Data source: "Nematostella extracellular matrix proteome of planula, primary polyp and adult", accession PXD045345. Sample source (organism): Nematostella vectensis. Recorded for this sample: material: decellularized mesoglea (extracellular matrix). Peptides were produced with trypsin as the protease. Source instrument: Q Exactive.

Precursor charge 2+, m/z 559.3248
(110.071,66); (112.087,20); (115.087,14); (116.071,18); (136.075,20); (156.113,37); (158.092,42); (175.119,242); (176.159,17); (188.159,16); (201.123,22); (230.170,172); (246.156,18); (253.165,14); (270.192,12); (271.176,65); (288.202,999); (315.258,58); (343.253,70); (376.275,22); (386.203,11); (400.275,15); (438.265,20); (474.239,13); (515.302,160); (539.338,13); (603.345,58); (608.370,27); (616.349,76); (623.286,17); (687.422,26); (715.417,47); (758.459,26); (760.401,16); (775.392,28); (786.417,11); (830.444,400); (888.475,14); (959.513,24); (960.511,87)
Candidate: (tmt)-IGDTVDIR, probability 0.99
Modified residues: a TMT 6/10/11-plex tag on the N-terminus; Elemental formula: C45[13C]4H85N12[15N]O16; Calculated mass: 1116.6342 Da; Share of listed intensity explained: 83%; Bond coverage: 7 of 7; Organism: Nematostella vectensis; Precursor neutral mass: 1116.635 Da; Order not shown by the fragments: none
Fragment matches: 112.087 imm. R-NH3 | 158.092 y1-NH3 | 175.119 y1 | 201.123 internal TV | 230.170 tag ion | 270.192 y2-H2O | 271.176 y2-NH3 | 288.202 y2 | 315.258 a1 | 343.253 b1 | 386.203 y3-NH3 | 400.275 b2 | 515.302 b3 | 603.345 y5 | 616.349 b4 | 687.422 a5 | 715.417 b5 | 775.392 y7 | 830.444 b6